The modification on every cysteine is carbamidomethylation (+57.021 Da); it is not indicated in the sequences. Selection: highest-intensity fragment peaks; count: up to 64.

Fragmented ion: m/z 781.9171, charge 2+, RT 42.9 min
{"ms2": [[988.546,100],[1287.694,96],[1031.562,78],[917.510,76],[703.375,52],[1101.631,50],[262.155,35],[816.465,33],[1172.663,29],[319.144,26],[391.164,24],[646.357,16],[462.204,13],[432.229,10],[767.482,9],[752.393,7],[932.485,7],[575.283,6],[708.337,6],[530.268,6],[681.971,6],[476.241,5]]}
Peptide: FQDALATLGGVLDSR [99%]
Chemical formula: C68H111N19O23 | Calculated monoisotopic mass: 1561.8100 Da | Mass error: +6.2 ppm | Intensity explained: 77% | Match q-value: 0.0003 | Order not shown by the fragments: F1-Q2, G10-D13, S14-R15
Marked peaks:
262.155: y2
391.164: b3
462.204: b4
575.283: b5
646.357: y6
703.375: y7
816.465: y8
917.510: y9
988.546: y10
1101.631: y11
1172.663: y12
1287.694: y13

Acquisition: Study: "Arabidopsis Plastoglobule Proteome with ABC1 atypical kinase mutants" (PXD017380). The specimen is from Arabidopsis thaliana. Sample conditions: strain: Col-0; time: 2.5 weeks growth; medium: soil, 16 hour photoperiod. The protein sample was treated with trypsin for digestion. Recorded on Q Exactive.